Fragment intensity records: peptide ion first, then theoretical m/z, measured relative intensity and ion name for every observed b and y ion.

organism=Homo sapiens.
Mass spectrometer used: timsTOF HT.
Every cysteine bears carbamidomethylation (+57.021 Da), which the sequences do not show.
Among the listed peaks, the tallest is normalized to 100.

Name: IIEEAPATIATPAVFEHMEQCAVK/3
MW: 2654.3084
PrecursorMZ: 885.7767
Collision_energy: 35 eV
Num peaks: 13
485.2606 28 b4
556.2977 31 b5
724.3876 27 b7
773.3630 31 y13^2+
825.4352 15 b8
859.4055 19 y15^2+
915.9475 20 y16^2+
1009.5565 30 b10
1050.5162 100 y19^2+
1086.0348 27 y20^2+
1150.5562 36 y21^2+
1215.0774 37 y22^2+
1545.7189 11 y13

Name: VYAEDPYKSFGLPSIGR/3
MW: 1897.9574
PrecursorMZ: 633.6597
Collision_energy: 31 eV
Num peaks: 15
263.1390 67 b2
334.1761 71 b3
432.2565 73 y4
529.3093 100 y5
578.2457 83 b5
661.3668 88 y12^2+
699.4148 79 y7
718.8802 85 y13^2+
783.4016 78 y14^2+
818.9201 95 y15^2+
846.4832 38 y8
900.4518 47 y16^2+
933.5153 74 y9
1061.6102 46 y10
1257.5786 74 b11

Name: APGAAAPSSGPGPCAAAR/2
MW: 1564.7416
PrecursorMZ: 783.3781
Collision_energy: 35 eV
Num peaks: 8
226.1186 100 b3
439.2299 26 b6
536.2827 32 b7
623.3148 30 b8
799.3879 64 y8
856.4094 39 y9
1030.4735 49 y11
1127.5262 77 y12

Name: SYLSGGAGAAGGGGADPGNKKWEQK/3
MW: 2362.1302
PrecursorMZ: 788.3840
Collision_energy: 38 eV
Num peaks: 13
364.1867 59 b3
451.2187 57 b4
557.8038 100 y9^2+
590.2933 46 y4
636.2988 43 b7
764.8788 56 y15^2+
864.4266 58 y18^2+
899.9452 33 y19^2+
956.9667 78 y21^2+
1000.4827 70 y22^2+
1057.0247 40 y23^2+
1114.6003 30 y9
1300.6644 32 y11

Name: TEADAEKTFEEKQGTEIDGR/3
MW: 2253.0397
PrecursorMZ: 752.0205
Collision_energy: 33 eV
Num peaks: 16
231.0975 86 b2
232.1404 71 y2
302.1347 69 b3
502.2620 80 y9^2+
566.7833 91 y10^2+
690.3417 57 y6
747.3632 58 y7
755.3626 56 y13^2+
782.8599 79 b14^2+
819.4101 73 y14^2+
875.4218 53 y8
919.4500 41 y16^2+
976.9634 100 y17^2+
1011.9606 73 b18^2+
1012.4820 68 y18^2+
1251.5376 32 b11

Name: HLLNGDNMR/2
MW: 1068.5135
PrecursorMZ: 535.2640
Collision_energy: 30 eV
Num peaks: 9
251.1503 37 b2
364.2343 69 b3
420.2024 92 y3
535.2293 75 y4
592.2508 100 y5
650.3256 31 b6
706.2937 68 y6
819.3777 42 y7
932.4619 67 y8

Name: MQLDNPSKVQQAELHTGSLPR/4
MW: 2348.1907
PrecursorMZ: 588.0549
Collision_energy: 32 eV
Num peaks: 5
272.1717 88 y2
571.2872 100 b10^2+
630.3569 46 y6
718.3862 85 y13^2+
767.4159 45 y7

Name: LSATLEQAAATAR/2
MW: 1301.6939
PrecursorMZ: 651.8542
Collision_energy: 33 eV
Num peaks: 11
347.2037 39 y3
560.3151 100 y6
615.3348 54 b6
688.3737 45 y7
817.4163 17 y8
930.5003 14 y9
956.5048 18 b10
1031.5480 29 y10
1057.5524 32 b11
1102.5851 32 y11
1189.6172 20 y12

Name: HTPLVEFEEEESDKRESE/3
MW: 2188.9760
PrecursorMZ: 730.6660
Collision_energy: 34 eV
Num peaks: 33
235.0925 19 y2
239.1139 55 b2
324.6692 34 y5^2+
364.1350 8 y3
425.6987 28 y7^2+
449.2507 15 b4
477.2400 31 b8^2+
490.2200 15 y8^2+
520.2361 12 y4
548.3191 21 b5
554.7413 18 y9^2+
606.2826 18 b10^2+
619.2626 22 y10^2+
648.3311 19 y5
677.3617 18 b6
683.7839 23 y11^2+
757.3181 27 y12^2+
763.3581 27 y6
821.8394 19 y13^2+
824.4301 15 b7
850.3901 16 y7
871.3736 13 y14^2+
927.9156 16 y15^2+
953.4727 16 b8
976.4420 100 y16^2+
978.4527 25 b16^2+
979.4327 42 y8
1026.9658 67 y17^2+
1082.5153 30 b9
1108.4753 16 y9
1211.5579 11 b10
1340.6005 22 b11
1366.5604 8 y11

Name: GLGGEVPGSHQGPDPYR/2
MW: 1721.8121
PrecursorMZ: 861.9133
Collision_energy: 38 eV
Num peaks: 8
435.2350 97 y3
513.2667 64 b6
704.3362 63 y6
832.3948 42 y7
969.4537 42 y8
1113.5072 34 y10
1210.5599 100 y11
1288.5917 39 b14

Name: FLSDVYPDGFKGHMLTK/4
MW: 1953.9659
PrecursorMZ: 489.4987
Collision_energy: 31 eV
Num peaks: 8
348.1918 54 b3
463.2187 61 b4
481.2680 43 y8^2+
567.2922 100 y10^2+
686.3654 61 y6
961.5288 33 y8
1018.5502 45 y9
1133.5771 65 y10